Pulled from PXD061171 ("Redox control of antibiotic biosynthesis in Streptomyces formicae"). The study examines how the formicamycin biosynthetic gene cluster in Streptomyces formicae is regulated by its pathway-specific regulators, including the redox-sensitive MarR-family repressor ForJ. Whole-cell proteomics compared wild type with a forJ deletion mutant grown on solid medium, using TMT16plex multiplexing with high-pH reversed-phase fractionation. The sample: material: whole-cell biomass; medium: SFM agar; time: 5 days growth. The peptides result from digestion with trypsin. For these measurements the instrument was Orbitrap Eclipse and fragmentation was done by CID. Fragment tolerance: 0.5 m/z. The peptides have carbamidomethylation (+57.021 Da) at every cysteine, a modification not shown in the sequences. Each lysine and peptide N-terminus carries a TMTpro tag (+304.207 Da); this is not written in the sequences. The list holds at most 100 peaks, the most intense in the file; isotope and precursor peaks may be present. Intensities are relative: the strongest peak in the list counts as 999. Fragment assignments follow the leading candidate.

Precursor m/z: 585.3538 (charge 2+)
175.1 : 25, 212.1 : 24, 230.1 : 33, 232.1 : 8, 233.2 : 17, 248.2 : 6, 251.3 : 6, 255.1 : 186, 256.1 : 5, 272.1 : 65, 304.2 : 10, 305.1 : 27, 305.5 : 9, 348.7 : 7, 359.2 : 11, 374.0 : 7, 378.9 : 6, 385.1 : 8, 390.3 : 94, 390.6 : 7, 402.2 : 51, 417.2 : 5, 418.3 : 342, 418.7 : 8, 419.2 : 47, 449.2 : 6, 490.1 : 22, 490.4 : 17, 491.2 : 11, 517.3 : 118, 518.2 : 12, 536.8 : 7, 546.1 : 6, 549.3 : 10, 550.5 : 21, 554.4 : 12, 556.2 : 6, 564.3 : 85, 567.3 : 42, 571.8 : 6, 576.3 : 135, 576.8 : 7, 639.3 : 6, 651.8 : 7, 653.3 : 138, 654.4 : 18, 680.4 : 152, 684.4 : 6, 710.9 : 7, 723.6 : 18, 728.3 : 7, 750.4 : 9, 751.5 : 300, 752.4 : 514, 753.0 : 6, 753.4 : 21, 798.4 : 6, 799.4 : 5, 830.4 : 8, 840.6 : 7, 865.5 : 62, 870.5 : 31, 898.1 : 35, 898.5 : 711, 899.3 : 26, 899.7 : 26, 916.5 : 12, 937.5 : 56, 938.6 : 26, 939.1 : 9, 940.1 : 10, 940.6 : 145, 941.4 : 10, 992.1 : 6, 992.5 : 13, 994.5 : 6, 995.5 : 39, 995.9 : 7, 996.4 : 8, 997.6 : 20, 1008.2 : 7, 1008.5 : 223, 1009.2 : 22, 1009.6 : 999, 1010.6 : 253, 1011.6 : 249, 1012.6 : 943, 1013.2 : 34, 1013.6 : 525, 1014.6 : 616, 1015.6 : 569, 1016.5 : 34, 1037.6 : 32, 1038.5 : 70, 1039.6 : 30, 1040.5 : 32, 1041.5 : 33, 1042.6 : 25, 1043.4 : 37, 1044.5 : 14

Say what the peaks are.
175.1: y1 +R; 272.1: y2 +P; 419.2: y3 +F; 653.3: y5 +YA; 752.4: y6 +V; 418.3: b1 +I; 517.3: b2 +V; 680.4: b3 +Y; 751.5: b4 +A; 898.5: b5 +F; 995.5: b6 +P; 255.1: y2-NH3; 402.2: y3-NH3; 390.3: a1; 870.5: a5; 576.3: precursor-H2O²⁺; 518.2: b2 iso1; 654.4: y5 iso1

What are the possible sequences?
1. IVYAFPR | 0.99